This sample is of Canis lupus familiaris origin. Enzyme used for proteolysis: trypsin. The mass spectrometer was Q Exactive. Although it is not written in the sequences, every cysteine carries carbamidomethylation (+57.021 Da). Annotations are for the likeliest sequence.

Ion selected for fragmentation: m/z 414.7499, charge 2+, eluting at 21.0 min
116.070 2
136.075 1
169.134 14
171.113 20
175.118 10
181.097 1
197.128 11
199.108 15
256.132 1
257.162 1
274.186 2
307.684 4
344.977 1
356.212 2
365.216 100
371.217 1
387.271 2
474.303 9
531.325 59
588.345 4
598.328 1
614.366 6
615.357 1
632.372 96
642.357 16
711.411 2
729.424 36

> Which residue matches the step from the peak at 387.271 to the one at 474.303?
The peaks are 87.032 apart, matching serine (S) with residue mass 87.032.

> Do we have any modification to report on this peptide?
None to report.

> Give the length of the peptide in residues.
Length: 8 residues.

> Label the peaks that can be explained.
175.118 (y1 +R) | 274.186 (y2 +V) | 387.271 (y3 +L) | 474.303 (y4 +S) | 531.325 (y5 +G) | 632.372 (y6 +T) | 729.424 (y7 +P) | 365.216 (y7^2+) | 197.128 (b2 +VP) | 257.162 (y2-NH3) | 614.366 (y6-H2O) | 307.684 (y6-H2O^2+) | 711.411 (y7-H2O) | 356.212 (y7-H2O^2+) | 169.134 (a2) | 171.113 (PT-CO internal) | 181.097 (PT-H2O internal) | 199.108 (PT internal)

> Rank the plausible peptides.
VPTGSLVR, confident, 99%